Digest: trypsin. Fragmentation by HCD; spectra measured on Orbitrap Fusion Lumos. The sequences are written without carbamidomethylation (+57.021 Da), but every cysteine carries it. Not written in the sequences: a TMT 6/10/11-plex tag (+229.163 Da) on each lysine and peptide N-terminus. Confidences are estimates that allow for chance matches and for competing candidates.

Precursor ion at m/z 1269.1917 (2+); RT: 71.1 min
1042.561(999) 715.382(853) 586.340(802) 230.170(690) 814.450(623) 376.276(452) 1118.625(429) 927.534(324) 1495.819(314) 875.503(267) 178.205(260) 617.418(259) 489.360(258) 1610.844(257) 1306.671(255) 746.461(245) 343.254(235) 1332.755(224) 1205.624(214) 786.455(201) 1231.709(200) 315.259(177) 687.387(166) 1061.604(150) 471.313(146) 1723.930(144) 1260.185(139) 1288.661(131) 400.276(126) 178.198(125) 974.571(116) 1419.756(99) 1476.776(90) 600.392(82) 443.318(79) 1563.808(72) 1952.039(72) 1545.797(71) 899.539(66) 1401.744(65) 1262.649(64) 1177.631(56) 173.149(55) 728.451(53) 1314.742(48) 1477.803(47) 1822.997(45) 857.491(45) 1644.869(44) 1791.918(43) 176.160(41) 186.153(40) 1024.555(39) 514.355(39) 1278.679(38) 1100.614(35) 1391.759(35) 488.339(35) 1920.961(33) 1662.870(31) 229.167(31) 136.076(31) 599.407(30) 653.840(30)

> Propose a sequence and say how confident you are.
LGADEVIDYTLGSVEEQLK, very high

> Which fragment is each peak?
- 136.076: immonium Y
- 230.170: cleaved tag
- 315.259: a1
- 343.254: b1
- 376.276: y1
- 400.276: b2
- 443.318: a3
- 471.313: b3
- 489.360: y2
- 586.340: b4
- 599.407: y3-H2O
- 600.392: y3-NH3
- 617.418: y3
- 687.387: a5
- 715.382: b5
- 728.451: y4-H2O
- 746.461: y4
- 786.455: a6
- 814.450: b6
- 857.491: y5-H2O
- 875.503: y5
- 899.539: a7
- 927.534: b7
- 974.571: y6
- 1024.555: b8-H2O
- 1042.561: b8
- 1061.604: y7
- 1100.614: y8-H2O
- 1118.625: y8
- 1177.631: a9
- 1205.624: b9
- 1231.709: y9
- 1260.185: prec-H2O^2
- 1278.679: a10
- 1288.661: b10-H2O
- 1306.671: b10
- 1314.742: y10-H2O
- 1332.755: y10
- 1391.759: a11
- 1401.744: b11-H2O
- 1419.756: b11
- 1476.776: b12
- 1477.803: y11-H2O
- 1495.819: y11
- 1545.797: b13-H2O
- 1563.808: b13
- 1610.844: y12
- 1644.869: b14-H2O
- 1662.870: b14
- 1723.930: y13
- 1791.918: b15
- 1822.997: y14
- 1920.961: b16
- 1952.039: y15

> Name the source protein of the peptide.
NAD(P)H oxidoreductase RTN4IP1, mitochondrial (Rtn4ip1, Q924D0), residues 247 to 265.

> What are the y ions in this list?
y1, y2, y3, y4, y5, y6, y7, y8, y9, y10, y11, y12, y13, y14 and y15.

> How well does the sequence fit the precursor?
That is an error of +0.4 ppm, since the calculated m/z is 1269.1912.

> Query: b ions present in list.
b1, b2, b3, b4, b5, b6, b7, b8, b9, b10, b11, b12, b13, b14, b15 and b16.